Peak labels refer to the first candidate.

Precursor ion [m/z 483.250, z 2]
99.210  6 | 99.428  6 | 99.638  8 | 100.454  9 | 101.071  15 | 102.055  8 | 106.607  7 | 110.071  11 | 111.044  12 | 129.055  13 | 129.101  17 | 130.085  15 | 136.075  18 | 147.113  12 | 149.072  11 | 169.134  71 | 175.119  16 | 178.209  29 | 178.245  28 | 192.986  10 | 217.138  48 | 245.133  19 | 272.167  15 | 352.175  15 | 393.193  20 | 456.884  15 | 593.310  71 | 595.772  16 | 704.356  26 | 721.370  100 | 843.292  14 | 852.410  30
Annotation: y(1) +R (175.119), y(3) +MS (393.193), y(5) +SL (593.310), y(6) +Q (721.370), y(7) +M (852.410), b(2) +LM (245.133), b(6) (704.356), a(2) (217.138), imm(Q) (101.071)
Assignment: LMQSLMSR
Confidence in the match: 99%
Elemental formula: C39H72N12O12S2; Monoisotopic mass: 964.4834 Da; Explained intensity: 48%; Protein: Uncharacterized protein (I4F81_007243, A0ACC3C421); Protein positions: 46-53; Measured neutral mass: 964.485 Da; Stretches of unproven order: S4-L5

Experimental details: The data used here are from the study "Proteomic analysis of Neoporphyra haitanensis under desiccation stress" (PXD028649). This one is from Pyropia haitanensis. Conditions of this sample: material: thalli; treatment: hydrated (control). The protease here was trypsin. Fragmentation was carried out by HCD, with Orbitrap Fusion Lumos as the instrument.